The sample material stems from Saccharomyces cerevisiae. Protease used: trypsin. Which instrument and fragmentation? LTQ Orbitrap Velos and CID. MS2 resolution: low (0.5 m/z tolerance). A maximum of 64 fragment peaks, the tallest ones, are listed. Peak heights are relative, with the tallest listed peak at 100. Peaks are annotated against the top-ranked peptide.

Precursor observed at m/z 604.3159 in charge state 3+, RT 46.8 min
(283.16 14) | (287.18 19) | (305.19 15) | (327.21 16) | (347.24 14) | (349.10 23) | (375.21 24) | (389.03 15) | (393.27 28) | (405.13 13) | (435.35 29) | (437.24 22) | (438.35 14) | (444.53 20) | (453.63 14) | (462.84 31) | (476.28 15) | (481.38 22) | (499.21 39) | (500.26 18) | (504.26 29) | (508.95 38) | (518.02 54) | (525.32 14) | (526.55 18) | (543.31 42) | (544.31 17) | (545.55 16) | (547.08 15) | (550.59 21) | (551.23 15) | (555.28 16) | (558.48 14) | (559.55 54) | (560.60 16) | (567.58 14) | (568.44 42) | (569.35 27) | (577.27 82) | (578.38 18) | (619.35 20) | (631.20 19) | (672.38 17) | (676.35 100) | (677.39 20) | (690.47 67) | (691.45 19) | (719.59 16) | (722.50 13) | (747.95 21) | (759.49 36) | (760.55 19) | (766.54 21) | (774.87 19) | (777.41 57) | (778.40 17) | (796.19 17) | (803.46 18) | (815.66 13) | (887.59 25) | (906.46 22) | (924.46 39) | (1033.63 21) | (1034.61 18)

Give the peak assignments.
y6 (676.35), y7 (777.41), b10-H2O++ (559.55), b9++ (518.02), b10++ (568.44), y8 (924.46), b9-H2O++ (508.95), b7 (759.49), y8++ (462.84), y4 (504.26), b8 (887.59), y3 (375.21), b14-H2O++ (766.54), y6 iso1 (677.39), b8++ (444.53), y5 (619.35), b7 iso1 (760.55), y14++ (796.19), y7 iso1 (778.40)

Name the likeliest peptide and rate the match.
YGTKPLVQFTGDELSR
Match probability: 99%

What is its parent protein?
Uncharacterized protein YMR209C (YMR209C, Q03648), residues 394 to 409.

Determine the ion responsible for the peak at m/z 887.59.
The ion at m/z 887.59 is b8, corresponding to the first 8 residues (YGTKPLVQ), charge 1+.

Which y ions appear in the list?
y3, y4, y5, y6, y7, y8 and y14.